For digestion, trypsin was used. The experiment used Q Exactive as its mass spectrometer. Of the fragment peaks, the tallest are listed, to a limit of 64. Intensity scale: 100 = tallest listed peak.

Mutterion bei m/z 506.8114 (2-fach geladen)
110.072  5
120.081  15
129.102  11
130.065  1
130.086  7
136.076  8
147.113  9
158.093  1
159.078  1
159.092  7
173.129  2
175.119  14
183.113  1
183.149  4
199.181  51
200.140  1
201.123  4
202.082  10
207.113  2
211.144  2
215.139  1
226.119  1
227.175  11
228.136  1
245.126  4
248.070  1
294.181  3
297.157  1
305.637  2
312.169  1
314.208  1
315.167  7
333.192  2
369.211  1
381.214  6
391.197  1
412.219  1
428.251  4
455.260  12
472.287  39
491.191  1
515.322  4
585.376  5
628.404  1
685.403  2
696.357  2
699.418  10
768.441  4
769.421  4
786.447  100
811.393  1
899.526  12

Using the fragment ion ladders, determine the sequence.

The neutral mass of the precursor (m/z 506.8114, 2+) is 1011.608 Da.

y ladder, starting at 19.018 for water plus a proton, read from the C-terminus:
y1 175.119: +156.101 = R
y? 472.287: +297.168 = an unread stretch
y? 585.376: +113.089 = L/I
y? 699.418: +114.042 = N
y? 786.447: +87.029 = S
y? 899.526: +113.079 = L/I
From the last y ion to the intact peptide (MH+): 113.09 = L/I

Series: b; read from: N-terminus; start: a proton (1.007):
b2 227.175: +226.168 = possibly L/I + L/I
b3 314.208: +87.033 = S
b4 428.251: +114.043 = N

Result: LLSNL[297.168 Da]R, incomplete where a mass is shown. Read L as L or I.

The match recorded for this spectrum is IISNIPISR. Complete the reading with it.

Gap 297.168 -> PIS (297.169)
The whole peptide comes to 1011.608 Da, against 1011.608 measured.

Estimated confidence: almost certain
Labelled peaks:
m/z 175.119: y1
m/z 472.287: y4
m/z 585.376: y5
m/z 699.418: y6
m/z 786.447: y7
m/z 899.526: y8
m/z 227.175: b2
m/z 314.208: b3
m/z 428.251: b4
m/z 158.093: y1-NH3
m/z 245.126: y2-NH3
m/z 455.260: y4-NH3
m/z 228.136: y4-NH3(2+)
m/z 768.441: y7-H2O
m/z 769.421: y7-NH3
m/z 199.181: a2
m/z 173.129: internal IS-CO
m/z 183.113: internal IS-H2O
m/z 183.149: internal IP-CO
m/z 201.123: internal IS
m/z 202.082: internal SN
m/z 211.144: internal IP
m/z 297.157: internal ISN-H2O
m/z 315.167: internal ISN
m/z 412.219: internal SNIP